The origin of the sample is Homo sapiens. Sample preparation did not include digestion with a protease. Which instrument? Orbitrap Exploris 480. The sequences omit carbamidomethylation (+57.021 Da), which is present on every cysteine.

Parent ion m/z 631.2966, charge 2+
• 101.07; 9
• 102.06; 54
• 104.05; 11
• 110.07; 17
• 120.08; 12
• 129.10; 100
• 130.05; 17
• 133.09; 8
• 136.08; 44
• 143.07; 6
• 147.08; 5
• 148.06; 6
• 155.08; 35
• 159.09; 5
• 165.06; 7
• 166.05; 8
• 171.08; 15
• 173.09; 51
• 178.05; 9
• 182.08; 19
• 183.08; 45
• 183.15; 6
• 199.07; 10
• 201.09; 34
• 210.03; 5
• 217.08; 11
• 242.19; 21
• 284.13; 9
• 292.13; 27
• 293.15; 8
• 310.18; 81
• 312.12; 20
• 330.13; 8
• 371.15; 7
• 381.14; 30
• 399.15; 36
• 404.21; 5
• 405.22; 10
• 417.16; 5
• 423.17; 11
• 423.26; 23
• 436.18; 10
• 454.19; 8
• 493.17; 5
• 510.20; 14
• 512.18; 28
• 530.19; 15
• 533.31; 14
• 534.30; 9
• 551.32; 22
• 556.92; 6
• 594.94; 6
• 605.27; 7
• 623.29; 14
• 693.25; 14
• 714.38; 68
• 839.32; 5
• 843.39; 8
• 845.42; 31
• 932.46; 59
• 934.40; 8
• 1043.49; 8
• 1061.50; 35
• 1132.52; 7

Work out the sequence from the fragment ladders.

The precursor m/z of 631.2966 at charge 2+ translates to a neutral mass of 1260.579 Da.

y ladder, read from the C-terminal end, beginning with water plus a proton (19.018):
y1 182.08: +163.06 = Y
y2 310.18: +128.10 = K
y3 423.26: +113.08 = L/I
y4 551.32: +128.06 = Q
y5 714.38: +163.06 = Y
y6 845.42: +131.04 = M
y7 932.46: +87.04 = S
y8 1061.50: +129.04 = E
MH+ - last y ion: 200.09 = a gap, perhaps A + E

b ladder, starting at 1.007 for a proton, read from the N-terminus:
b2 201.09: +200.08 = a gap, perhaps A + E
b3 330.13: +129.04 = E
b4 417.16: +87.03 = S
b? 839.32: +422.16 = unidentified residues
Step from the final b ion to the whole peptide (MH+ - H2O): 404.26 = unidentified residues

Reading, N- to C-terminus: <200.08>ESMYQLKY (unresolved stretches are given as masses). Leu and Ile weigh the same, so both are written L.

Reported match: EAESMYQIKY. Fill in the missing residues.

EA weighs 200.080, for the gap of 200.08.
The peptide's calculated mass is 1260.570 Da.

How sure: 0.99
Interpreted peaks: imm(Q) at 101.07; a1+ at 102.06; imm(M) at 104.05; imm(Y) at 136.08; a2+ at 173.09; y1+ at 182.08; b2-H2O+ at 183.08; int ES-H2O at 199.07; b2+ at 201.09; int ES at 217.08; int IK at 242.19; int YQ at 292.13; y2-NH3+ at 293.15; y2+ at 310.18; b3-H2O+ at 312.12; b3+ at 330.13; b4-H2O+ at 399.15; int YQI at 405.22; b4+ at 417.16; int MYQ at 423.17; y3+ at 423.26; int SMYQ at 510.20; b5-H2O+ at 530.19; y4-H2O+ at 533.31; y4-NH3+ at 534.30; y4+ at 551.32; b6-H2O+ at 693.25; y5+ at 714.38; b7+ at 839.32; y6+ at 845.42; y7+ at 932.46; b8-H2O+ at 934.40; y8-H2O+ at 1043.49; y8+ at 1061.50